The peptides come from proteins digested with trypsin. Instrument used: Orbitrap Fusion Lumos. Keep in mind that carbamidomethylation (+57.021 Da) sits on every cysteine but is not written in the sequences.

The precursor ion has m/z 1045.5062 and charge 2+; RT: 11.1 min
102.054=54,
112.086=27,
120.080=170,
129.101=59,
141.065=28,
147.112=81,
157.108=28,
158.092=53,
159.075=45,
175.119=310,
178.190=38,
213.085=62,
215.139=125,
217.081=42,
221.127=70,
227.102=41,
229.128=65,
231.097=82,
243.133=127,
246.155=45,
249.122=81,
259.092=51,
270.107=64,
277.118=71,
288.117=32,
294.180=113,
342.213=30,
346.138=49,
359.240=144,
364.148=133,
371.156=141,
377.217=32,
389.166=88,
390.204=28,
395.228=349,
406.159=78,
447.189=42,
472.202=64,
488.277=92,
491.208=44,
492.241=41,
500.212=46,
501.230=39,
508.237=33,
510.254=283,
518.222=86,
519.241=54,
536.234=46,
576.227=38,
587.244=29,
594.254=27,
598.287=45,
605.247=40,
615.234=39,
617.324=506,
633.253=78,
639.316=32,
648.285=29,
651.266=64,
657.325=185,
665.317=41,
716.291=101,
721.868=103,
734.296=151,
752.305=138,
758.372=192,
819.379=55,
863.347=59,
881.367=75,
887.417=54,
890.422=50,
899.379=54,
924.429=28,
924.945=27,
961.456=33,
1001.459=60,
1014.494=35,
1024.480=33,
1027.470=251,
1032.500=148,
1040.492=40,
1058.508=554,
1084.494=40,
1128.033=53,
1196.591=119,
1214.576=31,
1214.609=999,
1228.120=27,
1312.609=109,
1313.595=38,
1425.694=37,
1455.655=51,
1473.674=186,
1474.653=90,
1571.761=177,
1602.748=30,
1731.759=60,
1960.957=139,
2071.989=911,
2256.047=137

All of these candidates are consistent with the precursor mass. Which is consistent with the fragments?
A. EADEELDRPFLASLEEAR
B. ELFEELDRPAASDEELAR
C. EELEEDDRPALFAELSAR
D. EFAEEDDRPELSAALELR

ELFEELDRPAASDEELAR, candidate B.

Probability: 99%
Annotated peaks: a1 102.054, R-NH3 immonium 112.086, F immonium 120.080, int. AS-H2O 141.065, y1-H2O 157.108, y1-NH3 158.092, int. AS 159.075, y1 175.119, a2 215.139, y2-NH3 229.128, int. EE-CO 231.097, b2 243.133, y2 246.155, int. FE-CO 249.122, int. EE 259.092, int. FE 277.118, y3-NH3 342.213, y3 359.240, b3 390.204, int. FEE 406.159, y4 488.277, b4-H2O 501.230, b4 519.241, y5 617.324, b5 648.285, y12++ 665.317, y13++ 721.868, y7 819.379, y8 890.422, y16++ 924.429, y9 961.456, b8-H2O 1014.494, b8 1032.500, y10-H2O 1040.492, y10 1058.508, y11-H2O 1196.591, y11 1214.609, y12-NH3 1312.609, y13-NH3 1425.694, b13-H2O 1455.655, b13 1473.674, y14 1571.761, b14 1602.748, b15 1731.759, y17 1960.957